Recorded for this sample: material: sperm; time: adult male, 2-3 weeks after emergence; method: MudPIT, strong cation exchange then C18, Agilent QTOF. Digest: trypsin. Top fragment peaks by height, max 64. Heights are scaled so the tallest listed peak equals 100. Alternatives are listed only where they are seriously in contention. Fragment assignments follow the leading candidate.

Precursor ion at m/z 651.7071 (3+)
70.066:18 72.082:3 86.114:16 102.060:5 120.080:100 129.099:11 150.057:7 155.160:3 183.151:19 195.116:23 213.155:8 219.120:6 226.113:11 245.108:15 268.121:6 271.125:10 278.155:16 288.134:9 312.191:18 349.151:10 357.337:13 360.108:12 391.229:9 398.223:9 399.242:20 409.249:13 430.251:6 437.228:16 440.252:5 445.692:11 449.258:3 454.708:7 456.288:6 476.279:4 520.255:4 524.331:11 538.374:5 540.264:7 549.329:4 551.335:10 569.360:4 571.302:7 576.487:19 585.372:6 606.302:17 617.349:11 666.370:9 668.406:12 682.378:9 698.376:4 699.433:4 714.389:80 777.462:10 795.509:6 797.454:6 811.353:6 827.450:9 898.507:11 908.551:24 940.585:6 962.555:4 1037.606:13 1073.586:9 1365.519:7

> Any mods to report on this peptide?
No.

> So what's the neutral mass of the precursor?
1952.099 Da [(m/z − 1.00728) × 3].

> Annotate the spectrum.
y2 +MK 278.16 | y3 +L 391.23 | y5 +PE 617.35 | y6 +P 714.39 | y7 +L 827.45 | y8 +A 898.51 | b2 +VI 213.16 | b4 +DK 456.29 | b5 +I 569.36 | b7++ +EP 398.22 | b8 +L 908.55 | y1-H2O 129.10 | y10-NH3++ 571.30 | b5-H2O 551.34 | b7-H2O 777.46 | b9-H2O 1037.61 | internal PP 195.12 | imm(P) 70.07 | imm(V) 72.08 | imm(F) 120.08

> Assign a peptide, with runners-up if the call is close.
VIDKIEPLFALPPELMK
Match confidence: 0.99